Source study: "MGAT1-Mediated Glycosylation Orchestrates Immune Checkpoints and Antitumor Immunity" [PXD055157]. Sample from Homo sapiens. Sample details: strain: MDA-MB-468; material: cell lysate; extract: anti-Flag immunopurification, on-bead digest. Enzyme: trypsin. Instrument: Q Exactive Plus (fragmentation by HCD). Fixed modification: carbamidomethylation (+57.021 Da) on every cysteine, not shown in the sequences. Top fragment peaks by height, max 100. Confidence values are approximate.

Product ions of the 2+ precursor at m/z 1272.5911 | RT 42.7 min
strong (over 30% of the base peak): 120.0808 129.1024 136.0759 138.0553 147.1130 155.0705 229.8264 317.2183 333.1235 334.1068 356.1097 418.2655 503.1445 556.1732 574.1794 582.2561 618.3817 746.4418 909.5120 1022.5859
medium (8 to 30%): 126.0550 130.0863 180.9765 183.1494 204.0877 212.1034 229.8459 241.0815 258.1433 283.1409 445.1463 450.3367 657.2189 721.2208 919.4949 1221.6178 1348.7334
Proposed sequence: EEDM(ox)AM(ox)NAQQDNILYQTVTGLK (high)
PTMs: oxidation on M4 and oxidation on M6 | Formula: C105H170N28O41S2 | Calculated mass: 2543.1520 Da | Mass error: +6.2 ppm | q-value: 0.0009 | Neutral mass: 2543.168 Da | Residues whose order the peaks leave open: E1-I13, T17-V18, G20-L21
Peak assignments:
ion	m/z
y1-H2O	129.1024
y1-NH3	130.0863
imm Y	136.0759
y1	147.1130
b2-H2O	241.0815
internal-VTG	258.1433
y3	317.2183
internal-AM(ox)N	333.1235
internal-DM(ox)A	334.1068
b3-H2O	356.1097
y4	418.2655
b4-H2O	503.1445
b5-H2O	574.1794
y6	618.3817
b6-H2O	721.2208
y7	746.4418
y8	909.5120
y9	1022.5859